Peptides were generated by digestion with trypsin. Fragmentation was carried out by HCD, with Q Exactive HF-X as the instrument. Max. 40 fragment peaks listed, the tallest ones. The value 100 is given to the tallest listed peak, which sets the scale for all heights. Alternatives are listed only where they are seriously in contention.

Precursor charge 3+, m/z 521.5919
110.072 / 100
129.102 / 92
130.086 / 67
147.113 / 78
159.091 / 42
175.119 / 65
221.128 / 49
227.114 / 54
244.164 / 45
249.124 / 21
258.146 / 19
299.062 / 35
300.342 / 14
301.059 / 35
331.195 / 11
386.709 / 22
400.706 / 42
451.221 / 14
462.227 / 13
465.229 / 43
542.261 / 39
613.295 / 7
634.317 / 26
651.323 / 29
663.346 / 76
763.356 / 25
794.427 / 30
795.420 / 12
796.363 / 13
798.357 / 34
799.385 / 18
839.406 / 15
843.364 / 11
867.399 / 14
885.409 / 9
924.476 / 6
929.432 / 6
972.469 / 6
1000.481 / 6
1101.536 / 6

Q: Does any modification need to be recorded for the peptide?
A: No, nothing to report.

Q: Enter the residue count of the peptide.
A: Residue count: 12.

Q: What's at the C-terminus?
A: K = lysine.

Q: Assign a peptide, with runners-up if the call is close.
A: IRTYEHEATWEK, probability 99%

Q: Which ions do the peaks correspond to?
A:
y1 +K: 147.113
y3 +WE: 462.227
y5 +AT: 634.317
y6 +E: 763.356
b5: 663.346
b6^2+ +H: 400.706
b7 +E: 929.432
b7^2+: 465.229
b8 +A: 1000.481
b9 +T: 1101.536
y1-H2O: 129.102
y1-NH3: 130.086
y2-H2O: 258.146
b9-H2O^2+: 542.261
imm(H): 110.072
imm(W): 159.091